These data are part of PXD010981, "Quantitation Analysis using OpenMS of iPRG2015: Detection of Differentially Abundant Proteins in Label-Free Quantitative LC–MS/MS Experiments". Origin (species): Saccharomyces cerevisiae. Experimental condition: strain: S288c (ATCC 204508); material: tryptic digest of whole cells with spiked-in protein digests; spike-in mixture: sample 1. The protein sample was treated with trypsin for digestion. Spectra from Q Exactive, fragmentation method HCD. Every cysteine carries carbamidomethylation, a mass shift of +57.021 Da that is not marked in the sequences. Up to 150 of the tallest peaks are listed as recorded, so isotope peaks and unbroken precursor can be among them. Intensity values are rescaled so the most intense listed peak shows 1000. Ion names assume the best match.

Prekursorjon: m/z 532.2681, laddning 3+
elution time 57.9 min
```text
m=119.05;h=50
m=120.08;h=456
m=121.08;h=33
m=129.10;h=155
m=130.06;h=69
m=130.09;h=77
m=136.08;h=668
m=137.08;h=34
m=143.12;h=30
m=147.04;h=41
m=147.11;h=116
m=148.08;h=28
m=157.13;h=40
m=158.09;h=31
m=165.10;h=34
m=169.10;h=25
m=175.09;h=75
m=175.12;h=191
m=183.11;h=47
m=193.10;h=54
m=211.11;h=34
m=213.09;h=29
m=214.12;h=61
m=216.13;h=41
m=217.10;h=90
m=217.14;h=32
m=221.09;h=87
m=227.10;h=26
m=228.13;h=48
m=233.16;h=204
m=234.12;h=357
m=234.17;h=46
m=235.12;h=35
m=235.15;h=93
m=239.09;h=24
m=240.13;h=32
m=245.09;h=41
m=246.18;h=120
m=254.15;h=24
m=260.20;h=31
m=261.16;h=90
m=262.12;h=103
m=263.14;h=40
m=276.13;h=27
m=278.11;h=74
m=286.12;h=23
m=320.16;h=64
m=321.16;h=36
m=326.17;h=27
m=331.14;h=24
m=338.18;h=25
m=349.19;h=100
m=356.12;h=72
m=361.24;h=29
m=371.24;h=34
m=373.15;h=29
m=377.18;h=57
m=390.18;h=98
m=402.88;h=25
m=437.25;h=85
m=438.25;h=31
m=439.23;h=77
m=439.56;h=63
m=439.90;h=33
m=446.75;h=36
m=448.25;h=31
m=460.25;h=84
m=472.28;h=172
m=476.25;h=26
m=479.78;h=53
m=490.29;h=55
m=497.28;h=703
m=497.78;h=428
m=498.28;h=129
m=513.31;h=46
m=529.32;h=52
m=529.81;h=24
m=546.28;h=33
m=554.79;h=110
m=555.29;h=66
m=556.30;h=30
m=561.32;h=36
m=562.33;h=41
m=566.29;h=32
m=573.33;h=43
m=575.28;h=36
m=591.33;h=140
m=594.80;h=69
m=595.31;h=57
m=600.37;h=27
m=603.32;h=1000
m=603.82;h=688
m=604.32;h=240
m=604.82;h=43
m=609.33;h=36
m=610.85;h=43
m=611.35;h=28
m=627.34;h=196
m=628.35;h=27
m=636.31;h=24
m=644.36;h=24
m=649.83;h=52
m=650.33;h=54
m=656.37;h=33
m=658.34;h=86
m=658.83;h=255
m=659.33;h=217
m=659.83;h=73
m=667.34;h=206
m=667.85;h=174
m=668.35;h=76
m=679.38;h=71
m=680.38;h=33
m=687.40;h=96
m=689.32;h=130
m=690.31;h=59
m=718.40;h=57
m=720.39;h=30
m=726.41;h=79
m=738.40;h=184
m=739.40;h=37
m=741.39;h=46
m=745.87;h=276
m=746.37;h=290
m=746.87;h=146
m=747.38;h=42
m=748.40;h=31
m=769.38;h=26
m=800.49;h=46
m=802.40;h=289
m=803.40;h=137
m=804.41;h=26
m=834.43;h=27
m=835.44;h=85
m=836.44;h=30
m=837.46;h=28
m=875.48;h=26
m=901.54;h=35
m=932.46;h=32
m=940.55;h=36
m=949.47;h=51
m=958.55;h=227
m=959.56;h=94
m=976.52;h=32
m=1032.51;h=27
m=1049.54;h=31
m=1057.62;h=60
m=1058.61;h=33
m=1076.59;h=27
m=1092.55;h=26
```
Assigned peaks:
| m/z | ion |
|---|---|
| 175.12 | y1 +R |
| 338.18 | y2 +Y |
| 437.25 | y3 +V |
| 566.29 | y4 +E |
| 679.38 | y5 +I |
| 446.75 | y7 2+ +GR |
| 497.28 | y8 2+ +T |
| 554.79 | y9 2+ +D |
| 603.32 | y10 2+ +P |
| 667.34 | y11 2+ +Q |
| 262.12 | b2 +NF |
| 390.18 | b3 +Q |
| 158.09 | y1-NH3 |
| 321.16 | y2-NH3 |
| 875.48 | y7-NH3 |
| 976.52 | y8-NH3 |
| 546.28 | y9-NH3 2+ |
| 594.80 | y10-NH3 2+ |
| 658.34 | y11-H2O 2+ |
| 658.83 | y11-NH3 2+ |
| 245.09 | b2-NH3 |
| 373.15 | b3-NH3 |
| 234.12 | a2 |
| 213.09 | internal PD |
| 276.13 | internal FQ |
| 120.08 | imm(F) |
| 136.08 | imm(Y) |
| 121.08 | imm(F) isotope |
| 137.08 | imm(Y) isotope |
| 235.12 | a2 isotope |
| 438.25 | y3 isotope |
| 497.78 | y8 2+ isotope |
| 498.28 | y8 2+ 2nd isotope |
| 555.29 | y9 2+ isotope |
| 595.31 | y10-NH3 2+ isotope |
| 603.82 | y10 2+ isotope |
| 604.32 | y10 2+ 2nd isotope |
| 604.82 | y10 2+ 3rd isotope |
| 659.33 | y11-NH3 2+ isotope |
| 659.83 | y11-NH3 2+ 2nd isotope |
| 667.85 | y11 2+ isotope |
| 668.35 | y11 2+ 2nd isotope |
| 680.38 | y5 isotope |
Match: NFQPDTGRIEVYR [50%]; or NFQPDTGRLEVYR [50%]
Leucine and isoleucine cannot be told apart here.